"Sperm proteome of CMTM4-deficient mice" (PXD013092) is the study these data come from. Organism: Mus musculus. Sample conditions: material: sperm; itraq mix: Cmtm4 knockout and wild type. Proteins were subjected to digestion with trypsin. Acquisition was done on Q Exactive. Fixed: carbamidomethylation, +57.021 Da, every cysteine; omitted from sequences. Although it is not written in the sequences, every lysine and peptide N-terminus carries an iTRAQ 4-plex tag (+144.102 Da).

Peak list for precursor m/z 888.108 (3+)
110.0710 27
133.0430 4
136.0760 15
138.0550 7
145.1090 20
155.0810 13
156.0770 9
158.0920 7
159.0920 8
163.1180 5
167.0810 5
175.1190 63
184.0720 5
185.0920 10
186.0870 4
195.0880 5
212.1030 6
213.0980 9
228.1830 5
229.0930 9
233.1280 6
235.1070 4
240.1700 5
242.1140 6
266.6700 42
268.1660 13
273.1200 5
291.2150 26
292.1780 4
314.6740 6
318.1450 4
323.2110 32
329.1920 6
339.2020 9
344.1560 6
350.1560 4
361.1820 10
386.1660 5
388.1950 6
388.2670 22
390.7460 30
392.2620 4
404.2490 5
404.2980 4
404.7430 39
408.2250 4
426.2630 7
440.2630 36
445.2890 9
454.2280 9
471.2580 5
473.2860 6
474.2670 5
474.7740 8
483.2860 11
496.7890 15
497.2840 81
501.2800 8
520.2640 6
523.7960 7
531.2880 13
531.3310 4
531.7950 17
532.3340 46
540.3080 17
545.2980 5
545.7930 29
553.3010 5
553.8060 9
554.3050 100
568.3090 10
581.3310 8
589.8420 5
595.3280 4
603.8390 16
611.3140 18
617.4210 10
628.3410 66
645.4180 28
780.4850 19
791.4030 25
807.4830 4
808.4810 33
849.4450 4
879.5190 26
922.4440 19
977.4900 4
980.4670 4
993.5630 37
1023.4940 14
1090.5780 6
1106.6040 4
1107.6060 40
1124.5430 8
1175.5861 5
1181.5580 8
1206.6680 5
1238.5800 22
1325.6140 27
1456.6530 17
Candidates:
  KDLYANNVMSGGTTMYPGIADR	near certain, 99%
Explained intensity: 71% | Bond coverage: 19 of 21 | Measured neutral mass: 2661.302 Da | Order not shown by the fragments: K1-D2, A20-D21
Fragment assignments: Imm-Y 136.0760 | intact tag 145.1090 | int(PG) 155.0810 | y1-NH3 158.0920 | y1 175.1190 | int(AN) 186.0870 | int(NN) 229.0930 | int(YA) 235.1070 | b2++ 266.6700 | int(PGI) 268.1660 | y2-NH3 273.1200 | y6++ 314.6740 | int(YPG) 318.1450 | b3++ 323.2110 | int(PGIA) 339.2020 | y3-NH3 344.1560 | y3 361.1820 | b4++ 404.7430 | b5++ 440.2630 | int(PGIAD) 454.2280 | y4 474.2670 | b6++ 497.2840 | y5 531.2880 | b2 532.3340 | b7-H2O++ 545.2980 | b7-NH3++ 545.7930 | b7++ 554.3050 | b8-NH3++ 595.3280 | b8++ 603.8390 | y6-NH3 611.3140 | a3 617.4210 | y6 628.3410 | b3 645.4180 | a4 780.4850 | y7 791.4030 | b4 808.4810 | b5 879.5190 | y8 922.4440 | b6 993.5630 | y9 1023.4940 | b7-NH3 1090.5780 | b7 1107.6060 | y10 1124.5430 | y11 1181.5580 | b8 1206.6680 | y12 1238.5800 | y13 1325.6140 | y14 1456.6530